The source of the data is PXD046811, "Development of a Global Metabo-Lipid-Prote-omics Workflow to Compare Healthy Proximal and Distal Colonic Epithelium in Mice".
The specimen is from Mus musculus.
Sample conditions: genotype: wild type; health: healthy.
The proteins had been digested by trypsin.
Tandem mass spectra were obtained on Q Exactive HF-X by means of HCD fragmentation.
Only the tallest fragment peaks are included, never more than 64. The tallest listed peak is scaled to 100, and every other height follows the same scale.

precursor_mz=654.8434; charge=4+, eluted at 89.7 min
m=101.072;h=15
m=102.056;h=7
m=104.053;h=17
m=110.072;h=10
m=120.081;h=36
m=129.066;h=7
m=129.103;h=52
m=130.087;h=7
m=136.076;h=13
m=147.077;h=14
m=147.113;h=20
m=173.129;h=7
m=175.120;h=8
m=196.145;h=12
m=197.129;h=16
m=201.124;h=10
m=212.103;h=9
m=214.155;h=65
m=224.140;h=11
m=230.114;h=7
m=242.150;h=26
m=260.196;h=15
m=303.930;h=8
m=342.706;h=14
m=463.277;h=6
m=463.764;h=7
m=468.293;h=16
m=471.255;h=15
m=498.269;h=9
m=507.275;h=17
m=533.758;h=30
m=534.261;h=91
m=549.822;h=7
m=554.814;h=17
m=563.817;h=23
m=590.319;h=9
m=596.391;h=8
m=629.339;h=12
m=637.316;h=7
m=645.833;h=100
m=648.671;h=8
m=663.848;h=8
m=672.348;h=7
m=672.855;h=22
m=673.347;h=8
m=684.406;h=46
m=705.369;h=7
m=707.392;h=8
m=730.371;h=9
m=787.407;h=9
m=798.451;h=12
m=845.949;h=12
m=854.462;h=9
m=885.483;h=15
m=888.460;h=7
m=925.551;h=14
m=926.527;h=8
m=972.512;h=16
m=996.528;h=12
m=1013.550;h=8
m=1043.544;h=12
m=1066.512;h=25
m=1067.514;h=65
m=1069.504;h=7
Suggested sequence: KLAHSLFESIMSTQASSNPNNVLK, confident
Modified residues: none; Calculated mass: 2615.3377 Da; Precursor mass error: +2.6 ppm; Bonds covered: 12 of 23; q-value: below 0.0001; From protein: Phosphoribosylformylglycinamidine synthase (Pfas, Q5SUR0); Protein positions: 245-268; Taxon: Mus musculus; Residues the ladder does not order: K1-E8, T13-Q14, P19-V22
Explained peaks: 101.072 is immonium Q, 102.056 is immonium E, 104.053 is immonium M, 110.072 is immonium H, 120.081 is immonium F, 129.103 is y1-18, 130.087 is y1-17, 147.113 is y1, 260.196 is y2, 342.706 is y6^2, 463.764 is b8^2, 498.269 is b9-18^2, 507.275 is b9^2, 554.814 is b10-18^2, 563.817 is b10^2, 629.339 is b11^2, 663.848 is b12-18^2, 672.855 is b12^2, 684.406 is y6, 787.407 is b14^2, 798.451 is y7, 885.483 is y8, 972.512 is y9, 1013.550 is b9, 1043.544 is y10